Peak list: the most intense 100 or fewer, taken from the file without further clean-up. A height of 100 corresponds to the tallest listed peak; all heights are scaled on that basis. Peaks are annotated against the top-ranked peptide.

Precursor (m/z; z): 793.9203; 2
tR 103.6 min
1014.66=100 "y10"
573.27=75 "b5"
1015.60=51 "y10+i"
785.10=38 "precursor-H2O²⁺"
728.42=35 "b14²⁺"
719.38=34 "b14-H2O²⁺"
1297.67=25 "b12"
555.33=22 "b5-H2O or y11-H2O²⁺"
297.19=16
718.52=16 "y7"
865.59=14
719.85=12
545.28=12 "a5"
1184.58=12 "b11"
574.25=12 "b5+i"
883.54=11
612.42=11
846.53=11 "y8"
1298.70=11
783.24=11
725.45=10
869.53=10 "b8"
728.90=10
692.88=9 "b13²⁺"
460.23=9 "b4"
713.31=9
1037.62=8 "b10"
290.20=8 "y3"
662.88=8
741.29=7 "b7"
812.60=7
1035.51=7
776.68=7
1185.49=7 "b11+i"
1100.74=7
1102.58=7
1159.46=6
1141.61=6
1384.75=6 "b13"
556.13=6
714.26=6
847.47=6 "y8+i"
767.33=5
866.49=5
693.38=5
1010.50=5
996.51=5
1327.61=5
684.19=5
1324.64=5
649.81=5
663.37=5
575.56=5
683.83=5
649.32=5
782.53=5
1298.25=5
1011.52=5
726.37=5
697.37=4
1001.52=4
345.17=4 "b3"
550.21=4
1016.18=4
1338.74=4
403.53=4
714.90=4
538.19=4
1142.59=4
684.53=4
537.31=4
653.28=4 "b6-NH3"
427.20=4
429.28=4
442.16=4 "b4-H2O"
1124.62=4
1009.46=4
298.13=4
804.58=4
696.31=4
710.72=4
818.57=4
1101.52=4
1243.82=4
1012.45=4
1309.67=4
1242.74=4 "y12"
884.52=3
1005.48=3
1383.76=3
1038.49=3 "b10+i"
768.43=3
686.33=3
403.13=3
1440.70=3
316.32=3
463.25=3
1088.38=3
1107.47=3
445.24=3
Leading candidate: SEQDLPAKPAFLSAL 0.99
PTMs: none | Formula: C72H115N17O23 | Calculated mass: 1585.8352 Da | Precursor mass error: -5.7 ppm | Intensity explained: 57% | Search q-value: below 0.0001 | Species: Prymnesium parvum

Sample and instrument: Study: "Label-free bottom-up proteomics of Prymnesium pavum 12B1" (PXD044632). The sample originates from Prymnesium parvum. The sample: strain: 12B1; material: lyophilized cell pellet; extract: tryptic peptides (urea/SDS lysate). Proteins were cut into peptides with trypsin. The measurements used Orbitrap Fusion as the mass spectrometer and CID for fragmentation. The fragment scans are low resolution (about ±0.5 m/z).